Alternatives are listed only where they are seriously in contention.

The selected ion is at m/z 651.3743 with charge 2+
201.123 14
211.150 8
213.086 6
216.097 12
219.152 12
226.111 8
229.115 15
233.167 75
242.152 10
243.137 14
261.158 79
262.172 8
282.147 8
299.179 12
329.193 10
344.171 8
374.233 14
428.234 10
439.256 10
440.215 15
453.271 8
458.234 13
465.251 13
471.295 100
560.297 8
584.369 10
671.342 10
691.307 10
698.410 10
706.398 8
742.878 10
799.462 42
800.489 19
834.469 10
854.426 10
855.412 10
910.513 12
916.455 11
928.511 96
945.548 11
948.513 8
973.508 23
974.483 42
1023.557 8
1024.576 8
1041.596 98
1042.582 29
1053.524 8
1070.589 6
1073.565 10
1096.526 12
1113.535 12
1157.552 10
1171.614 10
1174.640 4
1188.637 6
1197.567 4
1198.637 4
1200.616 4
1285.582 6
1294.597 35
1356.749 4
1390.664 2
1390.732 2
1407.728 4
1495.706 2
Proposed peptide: LFLETNLPIGGK
Match confidence: high
Mods: none | Formula: C61H100N14O17 | Calculated monoisotopic mass: 1300.7391 Da | Precursor error: -3.9 ppm | Share of listed intensity explained: 51% | Bonds covered: 8 of 11 | Observed mass: 1300.734 Da
Interpreted peaks: internal TN at 216.097 | a2 at 233.167 | b2 at 261.158 | y4 at 374.233 | y5 at 471.295 | y6 at 584.369 | y7 at 698.410 | y8 at 799.462 | b8-H2O at 910.513 | b8 at 928.511 | y10-H2O at 1023.557 | b9-NH3 at 1024.576 | b9 at 1041.596 | y11-NH3 at 1171.614 | y11 at 1188.637

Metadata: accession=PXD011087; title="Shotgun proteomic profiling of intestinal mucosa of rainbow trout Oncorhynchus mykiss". This sample is of Oncorhynchus mykiss origin. Sample conditions: material: posterior intestinal mucosa; treatment: Yersinia ruckeri biotype 2 (A7959-11) bath exposure; time: 3 days post exposure; extract: FASP tryptic digest. Proteins were cut into peptides with trypsin. Instrument of acquisition: TripleTOF 5600.